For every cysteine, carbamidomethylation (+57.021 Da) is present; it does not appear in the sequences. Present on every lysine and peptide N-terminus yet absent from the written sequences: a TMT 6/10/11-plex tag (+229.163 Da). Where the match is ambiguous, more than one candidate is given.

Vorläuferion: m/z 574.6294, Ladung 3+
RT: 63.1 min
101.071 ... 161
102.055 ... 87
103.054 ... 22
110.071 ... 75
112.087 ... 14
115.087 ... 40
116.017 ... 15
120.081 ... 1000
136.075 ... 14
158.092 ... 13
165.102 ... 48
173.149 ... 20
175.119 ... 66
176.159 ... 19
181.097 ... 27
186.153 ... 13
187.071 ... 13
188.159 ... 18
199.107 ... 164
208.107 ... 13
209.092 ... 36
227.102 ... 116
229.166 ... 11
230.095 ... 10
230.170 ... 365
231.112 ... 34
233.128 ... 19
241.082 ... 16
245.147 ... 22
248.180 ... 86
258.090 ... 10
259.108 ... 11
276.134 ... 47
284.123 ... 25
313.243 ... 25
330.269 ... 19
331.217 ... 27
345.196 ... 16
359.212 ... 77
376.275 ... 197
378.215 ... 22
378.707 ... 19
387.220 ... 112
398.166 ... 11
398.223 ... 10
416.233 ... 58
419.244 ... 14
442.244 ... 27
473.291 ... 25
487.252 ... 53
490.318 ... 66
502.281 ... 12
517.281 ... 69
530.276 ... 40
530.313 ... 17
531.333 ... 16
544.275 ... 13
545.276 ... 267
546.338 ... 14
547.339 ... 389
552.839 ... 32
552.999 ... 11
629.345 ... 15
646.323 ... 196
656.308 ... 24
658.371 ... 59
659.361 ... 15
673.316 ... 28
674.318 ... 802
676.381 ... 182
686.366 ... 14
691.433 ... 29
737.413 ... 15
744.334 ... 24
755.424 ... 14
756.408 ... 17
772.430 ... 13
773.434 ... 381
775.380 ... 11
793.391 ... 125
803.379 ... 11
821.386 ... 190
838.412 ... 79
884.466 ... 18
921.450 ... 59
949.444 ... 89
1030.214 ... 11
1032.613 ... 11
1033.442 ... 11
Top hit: EGEEFQPEGNK (0.99)
Modified residues: only the fixed ones
Elemental formula: C69[13C]8H118N16[15N]2O26
Calculated mass: 1720.8674 Da
Bonds covered: 10 of 10
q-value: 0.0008
Source protein: BMP-binding endothelial regulator protein (Bmper, Q8CJ69)
Location: 175-185
Order not shown by the fragments: none
Peaks accounted for:
376.275 → y1
490.318 → y2
547.339 → y3
676.381 → y4
773.434 → y5
387.220 → y5^2+
359.212 → b1
416.233 → b2
545.276 → b3
674.318 → b4
821.386 → b5
949.444 → b6
473.291 → y2-NH3
530.313 → y3-NH3
658.371 → y4-H2O
659.361 → y4-NH3
755.424 → y5-H2O
756.408 → y5-NH3
378.215 → y5-H2O^2+
378.707 → y5-NH3^2+
884.466 → y6-NH3
442.244 → y6-H2O^2+
398.223 → b2-H2O
656.308 → b4-H2O
803.379 → b5-H2O
331.217 → a1
517.281 → a3
646.323 → a4
793.391 → a5
921.450 → a6
187.071 → int GE
199.107 → int PE-CO
209.092 → int PE-H2O
227.102 → int PE
276.134 → int FQ
284.123 → int PEG
398.166 → int PEGN
101.071 → immonium Q
102.055 → immonium E
120.081 → immonium F
230.170 → intact tag

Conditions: The sample derives from Mus musculus. Sample conditions: material: primary lung fibroblasts; tmt channels: control, hypoosmotic, hyperosmotic, low temperature, high temperature (duplicates) mixed in one run. Digest: trypsin. Acquisition: HCD on Q Exactive.